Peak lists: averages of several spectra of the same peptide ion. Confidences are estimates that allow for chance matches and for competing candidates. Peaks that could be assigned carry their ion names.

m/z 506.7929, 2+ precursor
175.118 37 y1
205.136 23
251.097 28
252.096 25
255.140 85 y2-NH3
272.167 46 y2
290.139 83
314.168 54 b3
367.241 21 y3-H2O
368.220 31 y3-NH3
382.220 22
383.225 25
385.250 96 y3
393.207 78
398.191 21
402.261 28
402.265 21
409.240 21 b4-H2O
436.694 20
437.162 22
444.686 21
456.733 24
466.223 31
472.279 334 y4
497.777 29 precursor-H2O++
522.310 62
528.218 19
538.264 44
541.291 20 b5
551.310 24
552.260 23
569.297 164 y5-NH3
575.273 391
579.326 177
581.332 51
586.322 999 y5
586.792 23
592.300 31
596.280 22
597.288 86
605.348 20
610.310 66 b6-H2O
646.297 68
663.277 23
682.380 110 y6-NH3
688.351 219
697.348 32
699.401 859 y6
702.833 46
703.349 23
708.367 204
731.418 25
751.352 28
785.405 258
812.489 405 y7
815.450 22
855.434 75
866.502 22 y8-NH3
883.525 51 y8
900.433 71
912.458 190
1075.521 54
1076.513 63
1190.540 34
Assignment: EALLNSLPR (99%)
Calculated mass: 1011.5713 Da; Explained intensity: 55%; Organism: Zea mays; Residues the ladder does not order: none

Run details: The sample was taken from Zea mays. Fragmentation was carried out by CID.